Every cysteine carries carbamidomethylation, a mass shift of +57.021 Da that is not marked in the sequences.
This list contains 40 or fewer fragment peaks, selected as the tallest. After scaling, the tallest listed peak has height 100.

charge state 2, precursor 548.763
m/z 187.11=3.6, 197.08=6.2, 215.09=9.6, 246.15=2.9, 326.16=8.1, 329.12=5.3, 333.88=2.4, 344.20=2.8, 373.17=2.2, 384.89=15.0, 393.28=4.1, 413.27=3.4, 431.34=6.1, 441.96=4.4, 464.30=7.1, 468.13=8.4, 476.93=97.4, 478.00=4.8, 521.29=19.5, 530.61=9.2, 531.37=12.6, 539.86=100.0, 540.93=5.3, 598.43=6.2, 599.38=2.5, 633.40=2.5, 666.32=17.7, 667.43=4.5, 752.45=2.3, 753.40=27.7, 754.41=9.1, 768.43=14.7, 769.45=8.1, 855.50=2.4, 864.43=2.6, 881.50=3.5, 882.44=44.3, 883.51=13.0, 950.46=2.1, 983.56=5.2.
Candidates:
1. LTESN[+0.9840]SAM[+15.9949]VK (0.95)
Theoretical neutral mass: 1095.5118 Da; Share of listed intensity explained: 57%; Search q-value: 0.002; Stretches of unproven order: N5-S6
Ion assignments: a2 187.11, b2-H2O 197.08, b2 215.09, y2 246.15, b3-H2O 326.16, y6^2 333.88, b3 344.20, y3 393.28, b4-H2O 413.27, b4 431.34, y8^2 441.96, y4 464.30, parent-H2O^2 539.86, b6 633.40, y6 666.32, y6 13C 667.43, y7 753.40, y7 13C 754.41, y8-H2O 864.43, y8 882.44, y8 13C 883.51, b9 950.46, y9 983.56

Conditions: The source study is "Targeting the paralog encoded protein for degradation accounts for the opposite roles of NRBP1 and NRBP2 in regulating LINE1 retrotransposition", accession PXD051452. Sample organism: Homo sapiens. Conditions of this sample: strain: MCF-7; material: cells; extract: immunoprecipitate, in-gel trypsin digest. Digestion enzyme: trypsin. Fragment masses are of low resolution, good to about 0.5 m/z.